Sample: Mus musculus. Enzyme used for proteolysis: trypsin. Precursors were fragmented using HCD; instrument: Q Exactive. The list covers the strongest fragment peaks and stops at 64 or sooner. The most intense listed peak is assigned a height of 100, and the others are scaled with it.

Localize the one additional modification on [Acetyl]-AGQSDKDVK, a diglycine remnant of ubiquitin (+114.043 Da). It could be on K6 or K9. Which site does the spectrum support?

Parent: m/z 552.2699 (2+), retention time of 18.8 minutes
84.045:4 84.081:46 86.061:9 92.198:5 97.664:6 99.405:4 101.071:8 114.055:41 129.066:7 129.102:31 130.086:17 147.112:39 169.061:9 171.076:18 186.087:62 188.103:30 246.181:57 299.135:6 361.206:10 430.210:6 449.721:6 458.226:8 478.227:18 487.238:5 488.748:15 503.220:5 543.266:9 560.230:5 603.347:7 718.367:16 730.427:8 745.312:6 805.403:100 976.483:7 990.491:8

The evidence from y1 at 147.112, y2 at 246.181 and y3 at 361.206 fits K6 and not K9. Position of the modification: K6. Written out: [Acetyl]-AGQSDK[GG]DVK.

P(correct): 0.99
Ions assigned:
mz,ion
84.045,imm(Q-NH3)
84.081,imm(K-NH3)
86.061,a1
101.071,imm(Q)
114.055,b1
129.102,y1-H2O
130.086,y1-NH3
147.112,y1
171.076,b2
186.087,internal GQ
246.181,y2
299.135,b3
361.206,y3
458.226,y7-H2O++
487.238,y8-NH3++
543.266,precursor-H2O++
560.230,internal SDK[GG]D
603.347,y4
718.367,y5
805.403,y6
990.491,y8